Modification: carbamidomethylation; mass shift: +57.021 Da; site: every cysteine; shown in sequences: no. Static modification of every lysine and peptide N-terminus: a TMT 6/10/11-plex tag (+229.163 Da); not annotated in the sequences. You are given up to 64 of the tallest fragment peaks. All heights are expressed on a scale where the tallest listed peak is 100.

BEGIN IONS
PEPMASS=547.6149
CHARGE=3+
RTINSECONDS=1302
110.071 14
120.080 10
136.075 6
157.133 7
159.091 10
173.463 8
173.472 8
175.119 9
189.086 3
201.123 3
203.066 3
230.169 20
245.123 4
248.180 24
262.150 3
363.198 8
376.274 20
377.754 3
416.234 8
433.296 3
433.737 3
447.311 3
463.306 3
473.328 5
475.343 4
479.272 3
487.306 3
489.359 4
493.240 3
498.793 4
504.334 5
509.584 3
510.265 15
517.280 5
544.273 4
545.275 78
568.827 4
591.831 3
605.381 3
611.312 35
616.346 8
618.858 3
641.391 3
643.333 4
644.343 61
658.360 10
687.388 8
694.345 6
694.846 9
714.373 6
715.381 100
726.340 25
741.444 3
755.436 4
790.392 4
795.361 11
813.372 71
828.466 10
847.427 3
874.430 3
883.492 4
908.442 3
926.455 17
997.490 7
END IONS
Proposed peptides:
1. ADEVAISDTFTSR, 0.99
Modifications: only the fixed ones | Formula: C67[13C]4H114N17[15N]O26 | Theoretical neutral mass: 1639.8256 Da | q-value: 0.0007 | Taxon: Chaetomium thermophilum | Observed mass: 1639.823 Da
Peak annotations: b5 at 715.381, b3 at 545.275, y7 at 813.372, b4 at 644.343, y5 at 611.312, y6 at 726.340, tag ion at 230.169, y8 at 926.455, y4 at 510.265, y7-H2O at 795.361, b6 at 828.466, imm(F) at 120.080, y1 at 175.119, b2 at 416.234, a5 at 687.388, a4 at 616.346, y3 at 363.198, y9 at 997.490, a3 at 517.280, y2-NH3 at 245.123, y2 at 262.150, y8-H2O at 908.442, IS internal at 201.123, TS internal at 189.086, y4-NH3 at 493.240, SD internal at 203.066

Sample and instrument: The sample was prepared from Thermochaetoides thermophila. Sample details: strain: CGMCC 3.17990; material: mycelium; medium: CCM medium; time: 3 days growth; temperature: 30, 50 and 55 °C mixed in one TMT set; fraction: 6. enzyme=trypsin. Fragment spectra were generated by HCD and measured on Q Exactive Plus.